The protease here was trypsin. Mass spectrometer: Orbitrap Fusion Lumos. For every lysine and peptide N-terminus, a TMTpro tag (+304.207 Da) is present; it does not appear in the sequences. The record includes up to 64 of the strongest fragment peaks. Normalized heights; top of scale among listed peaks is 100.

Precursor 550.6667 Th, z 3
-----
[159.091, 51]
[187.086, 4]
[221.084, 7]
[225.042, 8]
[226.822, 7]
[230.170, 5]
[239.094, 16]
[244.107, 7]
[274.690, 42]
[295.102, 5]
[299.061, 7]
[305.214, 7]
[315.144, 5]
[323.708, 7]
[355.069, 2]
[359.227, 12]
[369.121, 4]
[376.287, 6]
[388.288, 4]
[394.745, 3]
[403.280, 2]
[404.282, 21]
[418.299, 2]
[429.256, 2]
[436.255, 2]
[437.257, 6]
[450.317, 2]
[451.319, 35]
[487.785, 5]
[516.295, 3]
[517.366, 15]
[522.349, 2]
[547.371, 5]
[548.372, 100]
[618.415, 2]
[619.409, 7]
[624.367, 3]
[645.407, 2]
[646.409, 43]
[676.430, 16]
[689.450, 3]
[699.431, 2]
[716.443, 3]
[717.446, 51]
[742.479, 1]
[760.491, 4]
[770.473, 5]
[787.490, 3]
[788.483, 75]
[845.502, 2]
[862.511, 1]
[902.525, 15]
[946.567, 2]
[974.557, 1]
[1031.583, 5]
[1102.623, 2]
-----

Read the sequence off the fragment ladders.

The uncharged mass of the precursor at m/z 550.6667 (3+) is 1648.978 Da.

y ladder, read from the C-terminal end, beginning with water plus a proton (19.018):
y1 451.319: +432.301 = K(+304.21)
y2 548.372: +97.053 = P
y3 619.409: +71.037 = A
y4 676.430: +57.021 = G
y5 862.511: +186.081 = W
The gap from the last y ion to the whole peptide (MH+) is 787.47, which corresponds to unidentified residues

The b-ion series, read from the N-terminus, with a start of 1.007 (one proton):
b1 404.282: +403.275 = V with the terminal +304.21
b2 517.366: +113.084 = L/I
b3 646.409: +129.043 = E
b4 717.446: +71.037 = A
b5 788.483: +71.037 = A
b6 974.557: +186.074 = W
b7 1031.583: +57.026 = G
b8 1102.623: +71.040 = A
Delta mass, final b ion to full peptide (MH+ minus water): 529.35 = possibly K(+304.21) + P

The peptide assignment is VIEAAWGAPK, for which the calculated mass is 1648.980 Da. Caveat: nothing in these steps tells L from I.

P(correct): 99%
Peak assignments: y1 = 451.319, y2 = 548.372, y2^2 = 274.690, y3 = 619.409, y4 = 676.430, y5 = 862.511, b1 = 404.282, b2 = 517.366, b3 = 646.409, b4 = 717.446, b5 = 788.483, b6 = 974.557, b7 = 1031.583, b8 = 1102.623, b4-18 = 699.431, b5-18 = 770.473, a1 = 376.287, a3 = 618.415, a4 = 689.450, a5 = 760.491, a6 = 946.567, int. WG = 244.107, int. AWG = 315.144, W immonium = 159.091, intact tag = 305.214